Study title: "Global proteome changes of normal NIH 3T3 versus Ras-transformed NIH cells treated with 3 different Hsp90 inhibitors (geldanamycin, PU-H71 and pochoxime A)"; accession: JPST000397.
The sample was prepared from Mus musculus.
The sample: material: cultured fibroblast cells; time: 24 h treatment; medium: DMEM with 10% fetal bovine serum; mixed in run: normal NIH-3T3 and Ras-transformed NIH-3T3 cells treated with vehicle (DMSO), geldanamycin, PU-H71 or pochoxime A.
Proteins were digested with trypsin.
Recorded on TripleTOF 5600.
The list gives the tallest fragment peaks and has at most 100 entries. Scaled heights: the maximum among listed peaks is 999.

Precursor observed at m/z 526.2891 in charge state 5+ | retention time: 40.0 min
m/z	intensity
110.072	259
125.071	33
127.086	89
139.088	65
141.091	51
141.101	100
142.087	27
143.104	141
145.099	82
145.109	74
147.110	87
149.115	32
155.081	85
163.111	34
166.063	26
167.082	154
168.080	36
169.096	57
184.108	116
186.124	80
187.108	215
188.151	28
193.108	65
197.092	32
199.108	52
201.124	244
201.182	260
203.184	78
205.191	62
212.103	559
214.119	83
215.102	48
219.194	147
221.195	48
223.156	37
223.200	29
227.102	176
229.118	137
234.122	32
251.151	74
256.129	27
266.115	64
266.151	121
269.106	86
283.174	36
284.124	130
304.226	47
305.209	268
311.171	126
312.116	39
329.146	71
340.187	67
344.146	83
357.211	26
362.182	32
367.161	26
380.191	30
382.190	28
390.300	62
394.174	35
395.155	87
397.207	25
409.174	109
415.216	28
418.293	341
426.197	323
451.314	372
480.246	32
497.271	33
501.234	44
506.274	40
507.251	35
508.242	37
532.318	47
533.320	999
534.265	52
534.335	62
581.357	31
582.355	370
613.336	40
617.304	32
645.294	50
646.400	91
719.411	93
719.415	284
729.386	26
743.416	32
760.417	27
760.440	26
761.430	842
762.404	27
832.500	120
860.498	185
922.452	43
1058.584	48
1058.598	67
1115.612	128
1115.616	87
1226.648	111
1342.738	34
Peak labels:
mz,ion
451.314,y1
582.355,y2
719.415,y3
832.500,y4
1058.598,y6
1115.616,y7
1342.738,y9
729.386,y10²⁺
397.207,y15⁵⁺
418.293,b1
533.320,b2
646.400,b3
761.430,b4
860.498,b5
1226.648,y8-NH3
613.336,y8-H2O²⁺
743.416,b4-H2O
390.300,a1
284.124,internal GPE
311.171,internal VPN
329.146,internal NVD
340.187,internal PEL
362.182,internal ELH-H2O
380.191,internal ELH
382.190,internal LHM
426.197,internal DVPN
110.072,immonium H
305.209,cleaved tag
Plausible peptides:
  (itraq8)-LDIDVPNVDVQGPELHMK(itraq8) 99%
Mods: an iTRAQ 8-plex tag on the N-terminus and an iTRAQ 8-plex tag on K18 | Cleavages seen: 13 of 17 | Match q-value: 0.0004 | Precursor neutral mass: 2626.409 Da